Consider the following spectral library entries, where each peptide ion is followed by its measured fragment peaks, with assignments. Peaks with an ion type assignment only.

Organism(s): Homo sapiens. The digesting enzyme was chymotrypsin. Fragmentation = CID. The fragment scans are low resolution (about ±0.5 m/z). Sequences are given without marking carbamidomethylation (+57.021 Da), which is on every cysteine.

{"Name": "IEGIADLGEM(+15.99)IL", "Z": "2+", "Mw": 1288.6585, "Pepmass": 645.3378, "peakList": [[578.3,733,"y5"],[599.3,585,"b6"],[636.2,999,"prec-H2O++"],[691.4,516,"y6"],[712.4,849,"b7"],[713.4,274,"b7 isotope"],[806.4,280,"y7"],[877.4,262,"y8"],[898.5,230,"b9"],[1045.5,825,"b10"],[1046.5,399,"b10 isotope"],[1158.6,390,"b11"]]}
Certainty: 99%

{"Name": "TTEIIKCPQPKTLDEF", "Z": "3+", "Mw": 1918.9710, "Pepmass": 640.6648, "peakList": [[445.2,72,"b4"],[558.1,87,"b5"],[682.0,135,"y11++"],[738.6,396,"y12++"],[756.1,71,"b13++"],[795.1,363,"y13++"],[813.6,151,"b14++"],[849.4,146,"y7"],[850.4,90,"y7 isotope"],[859.6,919,"y14++"],[869.1,103,"b15-H2O++"],[878.2,999,"b15++"]]}
Certainty: 99%

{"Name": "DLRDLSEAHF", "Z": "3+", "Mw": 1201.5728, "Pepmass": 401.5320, "peakList": [[201.2,256,"a2"],[229.2,132,"b2"],[250.7,69,"b4++"],[286.6,54,"y5-H2O++"],[295.8,509,"y5++"],[298.3,58,"b5-H2O++"],[307.3,364,"b5++"],[341.8,240,"b6-H2O++"],[350.8,515,"b6++"],[357.3,102,"a3 or y9-H2O+++"],[374.2,394,"y3"],[375.2,78,"y3 isotope"],[385.2,50,"b3"],[395.7,999,"prec-H2O+++"],[415.2,55,"b7++"],[472.2,52,"a4"],[479.0,166,"y8-H2O++"],[485.3,73,"y4-H2O"],[488.0,880,"y8++"],[500.2,194,"b4"],[503.3,741,"y4"],[504.2,136,"y4 isotope"],[519.3,50,"b9++"],[572.2,80,"y5-H2O"],[590.3,676,"y5"],[591.2,180,"y5 isotope"],[613.3,337,"b5"],[614.3,89,"b5 isotope"],[700.4,76,"b6"]]}
Certainty: 99%

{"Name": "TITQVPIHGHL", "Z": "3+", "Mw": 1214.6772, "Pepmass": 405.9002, "peakList": [[187.2,174,"a2"],[215.1,85,"b2"],[400.1,160,"prec-H2O+++"],[501.5,999,"y9++"],[673.4,26,"y6"],[772.4,12,"y7"]]}
Certainty: 99%